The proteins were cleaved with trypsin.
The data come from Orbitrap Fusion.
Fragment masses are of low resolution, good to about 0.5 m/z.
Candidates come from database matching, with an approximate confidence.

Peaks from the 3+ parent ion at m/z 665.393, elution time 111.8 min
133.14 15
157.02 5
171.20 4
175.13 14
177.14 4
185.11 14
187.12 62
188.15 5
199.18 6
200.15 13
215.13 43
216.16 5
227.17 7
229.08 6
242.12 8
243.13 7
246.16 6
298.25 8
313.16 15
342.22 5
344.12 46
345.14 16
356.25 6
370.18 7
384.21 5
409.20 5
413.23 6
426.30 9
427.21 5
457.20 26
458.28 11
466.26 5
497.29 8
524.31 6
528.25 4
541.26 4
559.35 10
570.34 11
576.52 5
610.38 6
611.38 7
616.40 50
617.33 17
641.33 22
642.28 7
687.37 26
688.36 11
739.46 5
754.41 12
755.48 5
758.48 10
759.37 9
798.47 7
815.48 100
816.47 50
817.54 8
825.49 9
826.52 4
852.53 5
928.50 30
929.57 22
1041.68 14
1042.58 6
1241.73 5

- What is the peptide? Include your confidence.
  - DVELLALAQLIGAAGTLVAR	0.99

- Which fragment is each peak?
  157.02: y1-H2O
175.13: y1
187.12: a2
215.13: b2
246.16: y2
344.12: b3
457.20: b4
458.28: y4
541.26: y5-H2O
559.35: y5
570.34: b5
576.52: y12-H2O++
616.40: y6
617.33: y6 isotope
641.33: b6
642.28: b6 isotope
687.37: y7
688.36: y7 isotope
754.41: b7
755.48: b7 isotope
758.48: y8
798.47: y9-NH3
815.48: y9
816.47: y9 isotope
825.49: b8
826.52: b8 isotope
928.50: y10
929.57: y10 isotope
1041.68: y11
1042.58: y11 isotope

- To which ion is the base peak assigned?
  m/z 815.48 is identified as y9, representing the last 9 residues (GAAGTLVAR), charge 1+.

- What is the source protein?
  Fatty acid synthase (MSMEI_4637, I7GCU8), residues 175 to 194.

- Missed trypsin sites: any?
  The peptide contains none.